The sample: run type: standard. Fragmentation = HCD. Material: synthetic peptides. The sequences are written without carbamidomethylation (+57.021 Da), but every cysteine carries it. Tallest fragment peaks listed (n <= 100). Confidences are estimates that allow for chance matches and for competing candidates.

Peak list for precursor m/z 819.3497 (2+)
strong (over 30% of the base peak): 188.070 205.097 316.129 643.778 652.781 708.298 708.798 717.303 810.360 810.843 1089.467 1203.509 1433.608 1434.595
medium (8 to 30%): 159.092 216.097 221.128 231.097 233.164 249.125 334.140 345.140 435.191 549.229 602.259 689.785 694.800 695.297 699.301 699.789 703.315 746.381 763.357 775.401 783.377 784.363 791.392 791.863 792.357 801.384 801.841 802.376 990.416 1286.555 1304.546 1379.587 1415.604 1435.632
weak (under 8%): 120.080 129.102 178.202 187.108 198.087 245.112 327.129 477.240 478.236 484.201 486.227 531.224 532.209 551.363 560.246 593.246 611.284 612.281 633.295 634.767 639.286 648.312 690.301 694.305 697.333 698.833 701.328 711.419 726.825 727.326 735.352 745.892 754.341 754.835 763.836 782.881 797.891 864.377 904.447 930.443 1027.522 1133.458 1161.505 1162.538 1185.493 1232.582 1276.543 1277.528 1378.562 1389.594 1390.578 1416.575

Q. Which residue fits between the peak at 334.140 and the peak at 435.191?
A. Gap: 101.051 | Match: threonine (T) | Residue mass: 101.048

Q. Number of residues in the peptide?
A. A total of 13 residues.

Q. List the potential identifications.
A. TFLDSHCEVNTEW
Reliability: secure, 99%

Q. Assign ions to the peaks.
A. {"y1": 205.10, "y2": 334.14, "y3": 435.19, "y4": 549.23, "y11": 1389.59, "y11^2": 695.30, "b2": 249.13, "b4": 477.24, "b6": 701.33, "b8": 990.42, "b9": 1089.47, "b10": 1203.51, "b10^2": 602.26, "b11": 1304.55, "b11^2": 652.78, "b12": 1433.61, "b12^2": 717.30, "y2-H2O": 316.13, "y4-H2O": 531.22, "y4-NH3": 532.21, "b10-H2O": 1185.49, "b10-H2O^2": 593.25, "b11-H2O": 1286.56, "b11-H2O^2": 643.78, "b12-H2O": 1415.60, "b12-NH3": 1416.58, "b12-H2O^2": 708.30, "b12-NH3^2": 708.80, "a2": 221.13, "precursor-NH3^2": 810.84, "NT-H2O internal": 198.09, "NT internal": 216.10, "TE internal": 231.10, "NTE-H2O internal": 327.13, "NTE internal": 345.14, "imm F": 120.08, "imm W": 159.09}

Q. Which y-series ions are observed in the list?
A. y1, y2, y3, y4 and y11.

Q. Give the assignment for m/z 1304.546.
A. Identity of m/z 1304.546: b11 - the first 11 residues (TFLDSHCEVNT), charge 1+.

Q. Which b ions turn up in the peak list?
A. b2, b4, b6, b8, b9, b10, b11 and b12.

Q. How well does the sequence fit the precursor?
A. Calc. m/z 819.3487, error +1.3 ppm.